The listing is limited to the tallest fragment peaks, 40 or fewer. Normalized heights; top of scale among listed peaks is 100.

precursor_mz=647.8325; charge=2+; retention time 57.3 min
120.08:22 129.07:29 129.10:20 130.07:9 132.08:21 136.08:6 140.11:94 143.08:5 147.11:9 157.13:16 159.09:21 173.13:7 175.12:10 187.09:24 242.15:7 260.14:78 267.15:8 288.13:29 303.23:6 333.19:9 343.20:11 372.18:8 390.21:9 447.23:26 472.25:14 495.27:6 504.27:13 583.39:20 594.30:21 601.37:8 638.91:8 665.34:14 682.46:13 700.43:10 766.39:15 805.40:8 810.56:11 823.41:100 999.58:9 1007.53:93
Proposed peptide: TWK(+56.03)GTAFGGWK
Estimated confidence: 0.90
Formula: C63H87N15O15
Protein match: Alcohol dehydrogenase class-3 (ADH5, P11766)
Protein positions: 313-323
Species: Homo sapiens
Measured neutral mass: 1293.650 Da
Stretches of unproven order: T1-W2
Identified fragments: 147.11 [y1], 333.19 [y2], 390.21 [y3], 447.23 [y4], 594.30 [y5], 665.34 [y6], 766.39 [y7], 823.41 [y8], 1007.53 [y9], 504.27 [y9++], 288.13 [b2], 472.25 [b3], 129.10 [y1-H2O], 805.40 [y8-H2O], 495.27 [y9-H2O++], 260.14 [a2], 242.15 [internal K(+56.03)G], 343.20 [internal K(+56.03)GT], 120.08 [immonium F], 159.09 [immonium W]

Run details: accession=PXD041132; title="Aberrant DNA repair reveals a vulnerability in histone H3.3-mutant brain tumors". Sample from Homo sapiens. Experimental condition: strain: U2OS; material: cells (histone gel bands from total extract). The protein sample was treated with trypsin for digestion. Precursors were fragmented using HCD; instrument: Q Exactive HF.